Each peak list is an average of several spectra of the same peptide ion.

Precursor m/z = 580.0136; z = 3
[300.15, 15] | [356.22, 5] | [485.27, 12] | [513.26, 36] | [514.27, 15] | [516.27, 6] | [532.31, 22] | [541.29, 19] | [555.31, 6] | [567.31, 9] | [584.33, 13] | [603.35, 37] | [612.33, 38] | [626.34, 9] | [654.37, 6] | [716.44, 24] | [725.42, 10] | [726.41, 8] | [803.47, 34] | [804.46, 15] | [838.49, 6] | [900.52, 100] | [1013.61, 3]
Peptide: VEAAAAVLLPSLAFLPR - secure
Theoretical neutral mass: 1737.0189 Da; Bond coverage: 9 of 16
Peak labels:
300.15 b3
485.27 a6
513.26 b6
514.27 b6 isotope
516.27 internal-PSLAF
532.31 y4
584.33 a7
603.35 y5
612.33 b7
716.44 y6
725.42 b8
726.41 b8 isotope
803.47 y7
804.46 y7 isotope
838.49 b9
900.52 y8
1013.61 y9

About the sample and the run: Sample species: Zea mays. Peptides were fragmented with CID.